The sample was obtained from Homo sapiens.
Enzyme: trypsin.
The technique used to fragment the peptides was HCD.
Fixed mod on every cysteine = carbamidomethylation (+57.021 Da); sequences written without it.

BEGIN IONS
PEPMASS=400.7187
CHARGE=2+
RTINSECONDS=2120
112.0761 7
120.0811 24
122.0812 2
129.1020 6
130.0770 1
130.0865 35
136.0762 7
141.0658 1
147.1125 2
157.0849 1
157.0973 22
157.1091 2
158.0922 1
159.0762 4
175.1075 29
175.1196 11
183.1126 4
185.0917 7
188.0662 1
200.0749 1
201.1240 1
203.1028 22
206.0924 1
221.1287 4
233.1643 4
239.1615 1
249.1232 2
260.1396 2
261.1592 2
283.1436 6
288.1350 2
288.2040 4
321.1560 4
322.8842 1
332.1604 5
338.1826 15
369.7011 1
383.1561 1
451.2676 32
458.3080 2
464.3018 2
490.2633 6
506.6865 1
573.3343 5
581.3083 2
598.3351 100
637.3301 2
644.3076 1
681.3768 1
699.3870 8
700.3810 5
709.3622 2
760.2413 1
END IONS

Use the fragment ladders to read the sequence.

Given a precursor m/z of 400.7187 and a charge of 2+, the neutral mass equals 799.423 Da.

y series | from C-terminus | start H2O + H+ (19.018):
y1 175.1196: +156.1018 = R
y2 338.1826: +163.0630 = Y
y3 451.2676: +113.0850 = L/I
y4 598.3351: +147.0675 = F
y5 699.3870: +101.0519 = T
Last y ion to MH+: 101.04 = T

The peptide matched here is TTFLYR; its mass is calculated as 799.423 Da. The steps do not tell L from I, so the letters chosen there are not shown by the ladders.

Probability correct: 99%
Labelled peaks: [(598.3351, "y4"), (451.2676, "y3"), (175.1075, "a2"), (120.0811, "F immonium"), (203.1028, "b2"), (338.1826, "y2"), (175.1196, "y1"), (699.3870, "y5"), (136.0762, "Y immonium"), (185.0917, "b2-H2O"), (332.1604, "b3-H2O"), (233.1643, "internal FL-CO"), (221.1287, "internal TF-CO"), (321.1560, "y2-NH3"), (581.3083, "y4-NH3"), (157.1091, "y1-H2O"), (249.1232, "internal TF"), (261.1592, "internal FL"), (681.3768, "y5-H2O"), (158.0922, "y1-NH3")]